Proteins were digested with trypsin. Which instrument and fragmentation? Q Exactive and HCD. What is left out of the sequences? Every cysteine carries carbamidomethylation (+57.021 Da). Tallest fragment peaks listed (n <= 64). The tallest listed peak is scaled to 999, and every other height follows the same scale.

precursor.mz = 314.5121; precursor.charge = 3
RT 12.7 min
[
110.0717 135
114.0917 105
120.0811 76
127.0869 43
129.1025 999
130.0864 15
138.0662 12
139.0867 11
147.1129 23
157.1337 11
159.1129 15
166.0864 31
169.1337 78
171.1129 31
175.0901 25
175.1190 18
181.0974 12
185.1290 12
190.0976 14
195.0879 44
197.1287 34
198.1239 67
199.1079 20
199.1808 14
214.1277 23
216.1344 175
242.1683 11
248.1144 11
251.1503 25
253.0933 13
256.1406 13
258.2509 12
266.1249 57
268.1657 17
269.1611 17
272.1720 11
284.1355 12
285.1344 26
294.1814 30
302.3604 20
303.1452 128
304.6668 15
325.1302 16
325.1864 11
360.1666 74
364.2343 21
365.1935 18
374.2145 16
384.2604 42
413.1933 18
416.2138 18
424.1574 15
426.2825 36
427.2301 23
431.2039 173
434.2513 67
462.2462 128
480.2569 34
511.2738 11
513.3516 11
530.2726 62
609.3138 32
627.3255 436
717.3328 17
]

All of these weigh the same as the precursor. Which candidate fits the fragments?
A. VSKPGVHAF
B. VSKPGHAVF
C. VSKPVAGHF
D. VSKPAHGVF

C (VSKPVAGHF). Matching b and y ions: 3 for A, 3 for B, 6 for C and 3 for D.

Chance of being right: 99%
Labelled peaks:
ion	m/z
immonium H	110.0717
immonium F	120.0811
a2	159.1129
y1	166.0864
int(AGH)	266.1249
int(PVA)	268.1657
y2-H2O	285.1344
y2	303.1452
int(PVAG)	325.1864
y3	360.1666
int(VAGH)	365.1935
y4-H2O	413.1933
y4	431.2039
int(PVAGH)	462.2462
y5	530.2726
y6	627.3255